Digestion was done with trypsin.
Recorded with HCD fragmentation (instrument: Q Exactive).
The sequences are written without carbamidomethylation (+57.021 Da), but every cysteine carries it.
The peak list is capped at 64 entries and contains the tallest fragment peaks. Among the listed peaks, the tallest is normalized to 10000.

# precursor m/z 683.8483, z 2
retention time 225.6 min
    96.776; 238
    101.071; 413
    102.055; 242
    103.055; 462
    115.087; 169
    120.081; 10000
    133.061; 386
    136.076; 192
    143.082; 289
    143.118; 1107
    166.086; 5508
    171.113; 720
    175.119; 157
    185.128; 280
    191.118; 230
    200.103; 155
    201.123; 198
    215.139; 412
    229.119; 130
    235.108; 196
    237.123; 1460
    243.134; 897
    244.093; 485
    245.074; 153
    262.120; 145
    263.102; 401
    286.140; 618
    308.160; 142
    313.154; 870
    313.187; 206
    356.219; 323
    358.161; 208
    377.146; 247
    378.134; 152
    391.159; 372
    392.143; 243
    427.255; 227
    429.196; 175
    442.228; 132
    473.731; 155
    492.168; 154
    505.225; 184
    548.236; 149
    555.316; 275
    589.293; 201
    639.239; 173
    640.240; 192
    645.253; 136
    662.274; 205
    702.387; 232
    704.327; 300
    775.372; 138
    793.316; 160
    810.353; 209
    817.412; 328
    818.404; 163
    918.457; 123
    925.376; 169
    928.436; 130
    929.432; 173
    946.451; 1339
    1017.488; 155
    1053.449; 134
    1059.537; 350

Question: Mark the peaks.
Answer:
166.086 → y1
237.123 → y2
308.160 → y3
243.134 → b2
356.219 → b3
427.255 → b4
555.316 → b5
702.387 → b6
817.412 → b7
946.451 → b8
1059.537 → b9
928.436 → b8-H2O
929.432 → b8-NH3
215.139 → a2
918.457 → a8
115.087 → int(AA-CO)
143.082 → int(AA)
185.128 → int(LA)
200.103 → int(AQ)
235.108 → int(FD-CO)
245.074 → int(DE)
263.102 → int(FD)
313.187 → int(LAQ)
358.161 → int(DEL)
391.159 → int(QFD)
392.143 → int(FDE)
429.196 → int(DELA)
442.228 → int(ELAQ)
505.225 → int(FDEL)
101.071 → immonium Q
102.055 → immonium E
120.081 → immonium F

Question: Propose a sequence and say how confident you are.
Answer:
* LELAQFDELAAF (0.99)

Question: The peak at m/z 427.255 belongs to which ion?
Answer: Ion b4 is the peak at m/z 427.255: the first 4 residues (LELA), charge 1+.

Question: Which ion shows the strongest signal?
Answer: The ion immonium F gives the peak at m/z 120.081; it corresponds to the immonium ion of phenylalanine.

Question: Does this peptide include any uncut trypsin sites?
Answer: No, none.